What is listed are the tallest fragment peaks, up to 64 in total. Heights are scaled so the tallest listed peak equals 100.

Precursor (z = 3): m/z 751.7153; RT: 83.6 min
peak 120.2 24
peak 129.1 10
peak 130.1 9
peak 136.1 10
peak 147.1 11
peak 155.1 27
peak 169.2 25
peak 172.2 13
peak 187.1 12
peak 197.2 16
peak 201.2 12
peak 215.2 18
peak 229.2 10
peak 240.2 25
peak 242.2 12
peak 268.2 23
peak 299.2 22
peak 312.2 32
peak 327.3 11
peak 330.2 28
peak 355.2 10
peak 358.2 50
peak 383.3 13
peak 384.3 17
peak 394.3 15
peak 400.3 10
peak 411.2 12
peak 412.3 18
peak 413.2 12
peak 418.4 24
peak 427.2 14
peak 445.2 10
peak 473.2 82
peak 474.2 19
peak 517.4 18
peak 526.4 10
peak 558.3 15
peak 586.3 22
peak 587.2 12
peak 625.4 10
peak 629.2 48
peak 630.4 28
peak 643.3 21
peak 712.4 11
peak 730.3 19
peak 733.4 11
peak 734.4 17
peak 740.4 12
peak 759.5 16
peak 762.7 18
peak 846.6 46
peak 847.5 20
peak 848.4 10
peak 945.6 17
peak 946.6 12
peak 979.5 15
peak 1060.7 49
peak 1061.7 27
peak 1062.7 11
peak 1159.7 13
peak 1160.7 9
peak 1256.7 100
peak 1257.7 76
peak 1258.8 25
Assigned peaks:
y1-H2O: 129.1
y1: 147.1
a3: 330.2
b3: 358.2
y4-H2O: 400.3
y4: 418.4
a4: 445.2
b4: 473.2
b4 isotope: 474.2
y5: 517.4
a5: 558.3
b5: 586.3
b6-H2O: 625.4
y12(2+): 629.2
b6: 643.3
b7-H2O: 712.4
b7: 730.3
y7: 759.5
y15(2+): 762.7
y8: 846.6
y8 isotope: 847.5
y9: 945.6
y9 isotope: 946.6
b10-H2O: 979.5
y10: 1060.7
y10 isotope: 1061.7
y11: 1159.7
y11 isotope: 1160.7
y12: 1256.7
y12 isotope: 1257.7
Ranking:
1) C[Pyro-carbamidomethyl]DVDLGSPGIPVDVSELVGTLK	65%
Precursor neutral mass: 2252.124 Da

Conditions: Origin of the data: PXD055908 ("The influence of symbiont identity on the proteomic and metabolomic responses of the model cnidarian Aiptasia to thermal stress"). Derived from Exaiptasia diaphana. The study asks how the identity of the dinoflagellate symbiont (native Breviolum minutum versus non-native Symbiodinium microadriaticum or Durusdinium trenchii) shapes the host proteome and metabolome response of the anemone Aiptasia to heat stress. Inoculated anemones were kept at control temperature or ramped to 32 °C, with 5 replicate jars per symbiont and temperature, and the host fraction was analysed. Sample conditions: material: host tissue fraction (symbionts removed). Digested with trypsin. Note that the data were acquired on Orbitrap Fusion Lumos with HCD fragmentation. Fragment tolerance: 0.5 m/z.